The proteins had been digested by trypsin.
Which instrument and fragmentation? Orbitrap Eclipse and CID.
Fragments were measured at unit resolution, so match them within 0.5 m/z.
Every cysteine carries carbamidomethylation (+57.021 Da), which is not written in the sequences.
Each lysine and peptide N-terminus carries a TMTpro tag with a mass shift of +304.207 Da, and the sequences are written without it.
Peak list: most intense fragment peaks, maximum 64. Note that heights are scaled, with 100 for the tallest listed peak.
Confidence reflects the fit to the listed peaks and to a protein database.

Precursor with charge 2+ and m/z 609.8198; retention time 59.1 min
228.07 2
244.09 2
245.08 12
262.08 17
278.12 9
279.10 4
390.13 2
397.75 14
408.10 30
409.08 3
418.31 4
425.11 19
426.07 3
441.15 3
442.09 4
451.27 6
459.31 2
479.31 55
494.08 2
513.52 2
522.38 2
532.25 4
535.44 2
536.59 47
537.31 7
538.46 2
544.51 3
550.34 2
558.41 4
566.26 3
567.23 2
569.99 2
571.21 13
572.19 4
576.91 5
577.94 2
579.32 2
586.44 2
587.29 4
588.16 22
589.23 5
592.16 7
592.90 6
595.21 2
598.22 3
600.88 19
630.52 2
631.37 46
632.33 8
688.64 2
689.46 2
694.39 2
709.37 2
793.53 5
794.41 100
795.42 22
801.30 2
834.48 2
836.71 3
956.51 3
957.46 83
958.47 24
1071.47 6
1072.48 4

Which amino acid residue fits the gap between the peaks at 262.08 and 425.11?
A gap of 163.03 fits tyrosine (Y), residue mass 163.06.

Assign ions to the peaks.
y2	262.08
y3	425.11
y4	588.16
y6	801.30
b1	418.31
b2	532.25
b3	631.37
b4	794.41
b5	957.46
b6	1071.47
y2-NH3	245.08
y3-NH3	408.10
y4-NH3	571.21
parent-H2O^2+	600.88
y3-NH3 M+1	409.08
y3 M+1	426.07
y4-NH3 M+1	572.19
y4 M+1	589.23
b3 M+1	632.33
b4 M+1	795.42
b5 M+1	958.47
b6 M+1	1072.48

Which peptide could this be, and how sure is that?
INVYYNE
Conf.: confident

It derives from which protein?
Tubulin beta-4A chain (TUBB4A, P04350), residues 47 to 53; it is shared, with other genes numbering 5.

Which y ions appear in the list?
y2, y3, y4 and y6.

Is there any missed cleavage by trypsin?
The peptide contains none.

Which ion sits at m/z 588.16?
For m/z 588.16, the assignment is y4: the last 4 residues (YYNE), charge 1+.